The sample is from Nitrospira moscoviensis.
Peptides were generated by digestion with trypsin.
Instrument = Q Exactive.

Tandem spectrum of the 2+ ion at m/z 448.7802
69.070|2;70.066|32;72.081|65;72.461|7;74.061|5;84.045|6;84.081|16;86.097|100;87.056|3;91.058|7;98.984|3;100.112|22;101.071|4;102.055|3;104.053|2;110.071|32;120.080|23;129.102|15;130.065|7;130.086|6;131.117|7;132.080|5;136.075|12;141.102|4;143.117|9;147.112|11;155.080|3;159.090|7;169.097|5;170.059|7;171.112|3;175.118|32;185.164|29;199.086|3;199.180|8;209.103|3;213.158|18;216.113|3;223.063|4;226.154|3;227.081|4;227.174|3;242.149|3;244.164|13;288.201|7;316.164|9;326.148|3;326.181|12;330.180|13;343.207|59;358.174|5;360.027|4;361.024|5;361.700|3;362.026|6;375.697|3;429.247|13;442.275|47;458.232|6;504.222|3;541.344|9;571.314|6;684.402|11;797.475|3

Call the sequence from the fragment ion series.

Taking the precursor at m/z 448.7802 with its charge of 2+, we get a neutral mass of 895.546 Da.

y ions, from the C-terminus, starting at water plus a proton (19.018):
y1 175.118: +156.100 = R
y3 343.207: +168.089 = perhaps A + P (order unknown)
y4 458.232: +115.025 = D
y5 571.314: +113.082 = L/I
y6 684.402: +113.088 = L/I
y7 797.475: +113.073 = L/I
How far from the last y ion to MH+? 99.08 = V

Together the steps give VLLLD[168.089 Da]R, with each open stretch written as its mass. I and L are not distinguished.

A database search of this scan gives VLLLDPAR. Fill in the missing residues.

Gap 168.089 -> PA (168.090)
The whole peptide comes to 895.549 Da, against 895.546 measured.

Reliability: almost certain, 99%
Peak annotations: y1 = 175.118, y3 = 343.207, y4 = 458.232, y5 = 571.314, y6 = 684.402, y7 = 797.475, b2 = 213.158, y3-NH3 = 326.181, a2 = 185.164, internal-PA-CO = 141.102, internal-PA = 169.097, internal-LL-CO = 199.180, internal-LL = 227.174, imm(P) = 70.066, imm(V) = 72.081, imm(L/I) = 86.097